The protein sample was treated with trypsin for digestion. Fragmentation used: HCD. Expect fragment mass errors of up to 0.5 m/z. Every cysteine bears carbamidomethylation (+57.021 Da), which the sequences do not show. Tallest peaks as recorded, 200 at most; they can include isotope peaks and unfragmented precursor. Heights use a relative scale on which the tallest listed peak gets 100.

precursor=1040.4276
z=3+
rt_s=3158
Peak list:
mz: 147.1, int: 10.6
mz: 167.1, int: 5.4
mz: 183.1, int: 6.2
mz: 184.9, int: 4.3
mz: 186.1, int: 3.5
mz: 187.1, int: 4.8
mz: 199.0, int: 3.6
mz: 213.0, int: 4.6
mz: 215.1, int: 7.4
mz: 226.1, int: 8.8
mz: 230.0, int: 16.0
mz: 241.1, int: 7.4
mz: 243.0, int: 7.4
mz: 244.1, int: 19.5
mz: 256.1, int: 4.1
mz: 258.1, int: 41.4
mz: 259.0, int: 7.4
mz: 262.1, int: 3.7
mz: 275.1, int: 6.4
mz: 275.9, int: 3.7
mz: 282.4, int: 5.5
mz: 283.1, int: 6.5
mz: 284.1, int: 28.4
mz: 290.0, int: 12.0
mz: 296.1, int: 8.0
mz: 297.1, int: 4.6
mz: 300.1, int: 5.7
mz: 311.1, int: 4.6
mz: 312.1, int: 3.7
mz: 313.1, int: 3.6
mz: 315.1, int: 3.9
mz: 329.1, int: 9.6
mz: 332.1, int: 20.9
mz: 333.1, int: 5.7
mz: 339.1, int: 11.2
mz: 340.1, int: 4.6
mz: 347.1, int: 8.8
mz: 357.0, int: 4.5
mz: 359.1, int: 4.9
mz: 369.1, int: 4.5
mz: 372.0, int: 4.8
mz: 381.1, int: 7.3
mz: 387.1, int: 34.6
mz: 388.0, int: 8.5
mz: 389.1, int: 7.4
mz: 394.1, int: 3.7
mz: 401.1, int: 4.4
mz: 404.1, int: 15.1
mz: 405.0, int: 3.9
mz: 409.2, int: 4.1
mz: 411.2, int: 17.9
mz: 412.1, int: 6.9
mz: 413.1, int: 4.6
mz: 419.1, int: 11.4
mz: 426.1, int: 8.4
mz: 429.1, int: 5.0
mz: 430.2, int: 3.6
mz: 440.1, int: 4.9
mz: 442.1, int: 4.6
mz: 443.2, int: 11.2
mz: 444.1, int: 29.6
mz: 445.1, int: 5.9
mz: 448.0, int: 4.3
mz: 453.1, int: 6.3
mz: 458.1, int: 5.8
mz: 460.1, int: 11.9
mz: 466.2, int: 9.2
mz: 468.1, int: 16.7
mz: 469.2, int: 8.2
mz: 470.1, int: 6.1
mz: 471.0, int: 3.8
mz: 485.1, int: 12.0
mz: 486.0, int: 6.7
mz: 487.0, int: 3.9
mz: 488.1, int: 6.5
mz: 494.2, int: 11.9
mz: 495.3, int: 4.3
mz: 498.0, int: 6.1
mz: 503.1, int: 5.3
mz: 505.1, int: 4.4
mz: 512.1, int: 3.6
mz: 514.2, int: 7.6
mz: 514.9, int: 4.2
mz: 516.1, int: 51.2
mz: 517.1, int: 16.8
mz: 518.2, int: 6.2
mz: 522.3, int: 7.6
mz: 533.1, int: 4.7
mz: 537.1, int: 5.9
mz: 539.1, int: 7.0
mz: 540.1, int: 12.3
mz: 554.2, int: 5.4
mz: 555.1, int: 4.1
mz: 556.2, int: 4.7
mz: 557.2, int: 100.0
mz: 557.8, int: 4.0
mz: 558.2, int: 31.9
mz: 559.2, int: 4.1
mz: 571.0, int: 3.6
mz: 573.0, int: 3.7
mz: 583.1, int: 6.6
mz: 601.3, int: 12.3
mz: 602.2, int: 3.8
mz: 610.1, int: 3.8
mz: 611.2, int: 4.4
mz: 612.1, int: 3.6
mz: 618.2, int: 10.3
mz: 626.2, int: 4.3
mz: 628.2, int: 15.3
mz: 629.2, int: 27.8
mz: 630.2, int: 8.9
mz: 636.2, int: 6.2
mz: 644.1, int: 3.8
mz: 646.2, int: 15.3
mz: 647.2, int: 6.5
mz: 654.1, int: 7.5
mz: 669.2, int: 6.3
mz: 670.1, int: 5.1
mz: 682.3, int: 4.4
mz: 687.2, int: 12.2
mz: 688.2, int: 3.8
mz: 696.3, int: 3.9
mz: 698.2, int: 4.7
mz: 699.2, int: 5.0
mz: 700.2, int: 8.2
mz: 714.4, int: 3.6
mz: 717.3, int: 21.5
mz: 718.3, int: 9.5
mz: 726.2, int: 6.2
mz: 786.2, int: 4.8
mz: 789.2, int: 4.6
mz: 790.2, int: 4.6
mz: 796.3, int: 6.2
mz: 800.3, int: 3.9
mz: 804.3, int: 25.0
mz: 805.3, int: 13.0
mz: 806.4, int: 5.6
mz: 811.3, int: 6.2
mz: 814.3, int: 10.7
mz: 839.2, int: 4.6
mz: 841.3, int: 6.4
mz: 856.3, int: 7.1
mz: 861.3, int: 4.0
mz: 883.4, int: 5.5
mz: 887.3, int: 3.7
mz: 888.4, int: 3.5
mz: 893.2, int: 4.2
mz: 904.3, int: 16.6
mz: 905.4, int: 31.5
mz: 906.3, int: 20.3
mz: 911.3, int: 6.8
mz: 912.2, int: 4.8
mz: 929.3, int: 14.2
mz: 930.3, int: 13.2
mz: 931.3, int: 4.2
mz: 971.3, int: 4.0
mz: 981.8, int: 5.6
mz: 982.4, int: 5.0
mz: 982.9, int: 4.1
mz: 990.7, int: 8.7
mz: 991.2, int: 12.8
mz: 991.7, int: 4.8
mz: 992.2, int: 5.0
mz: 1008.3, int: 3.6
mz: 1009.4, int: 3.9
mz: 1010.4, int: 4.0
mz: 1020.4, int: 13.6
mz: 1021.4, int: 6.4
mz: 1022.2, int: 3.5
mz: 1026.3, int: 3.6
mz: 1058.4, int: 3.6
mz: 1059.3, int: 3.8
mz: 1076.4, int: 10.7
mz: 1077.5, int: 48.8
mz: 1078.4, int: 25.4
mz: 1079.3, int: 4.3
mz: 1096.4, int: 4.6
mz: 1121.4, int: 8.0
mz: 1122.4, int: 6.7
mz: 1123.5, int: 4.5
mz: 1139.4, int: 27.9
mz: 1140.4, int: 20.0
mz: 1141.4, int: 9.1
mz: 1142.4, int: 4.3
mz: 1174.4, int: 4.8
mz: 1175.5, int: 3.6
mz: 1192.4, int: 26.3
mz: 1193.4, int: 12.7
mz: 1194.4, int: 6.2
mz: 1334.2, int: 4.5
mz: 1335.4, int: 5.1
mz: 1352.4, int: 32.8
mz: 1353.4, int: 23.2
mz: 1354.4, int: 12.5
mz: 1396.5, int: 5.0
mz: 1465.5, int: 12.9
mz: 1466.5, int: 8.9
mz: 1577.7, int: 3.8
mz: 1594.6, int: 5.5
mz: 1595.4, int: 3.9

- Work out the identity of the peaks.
  147.1 y1 +K
275.1 y2 +Q
332.1 y3 +G
460.1 y4 +Q
557.2 y5 +P
717.3 y6 +C
804.3 y7 +S
905.4 y8 +T
1020.4 y9 +D
1077.5 y10 +G
1192.4 y11 +D
1352.4 y12 +C
1465.5 y13 +L
1594.6 y14 +E
991.2 y17^2 +PCE
243.0 b2 +EL
300.1 b3 +G
357.0 b4 +G
646.2 b6 +EC
814.3 b8 +PA
929.3 b9 +D
1026.3 b10 +P
1139.4 b11 +L
1396.5 b13 +PC
258.1 y2-NH3
443.2 y4-NH3
700.2 y6-NH3
887.3 y8-H2O
339.1 b4-H2O
468.1 b5-H2O
628.2 b6-H2O
796.3 b8-H2O
911.3 b9-H2O
1008.3 b10-H2O
1121.4 b11-H2O
215.1 a2
329.1 a4
618.2 a6
647.2 b6 iso1
718.3 y6 iso1
805.3 y7 iso1
906.3 y8 iso1
912.2 b9-H2O iso1
1021.4 y9 iso1
1078.4 y10 iso1
1122.4 b11-H2O iso1
1140.4 b11 iso1
1193.4 y11 iso1
1353.4 y12 iso1
1466.5 y13 iso1
1595.4 y14 iso1

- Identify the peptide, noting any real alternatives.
  1. ELGGECPADPLPCEELCDGDTSCPQGQK	firm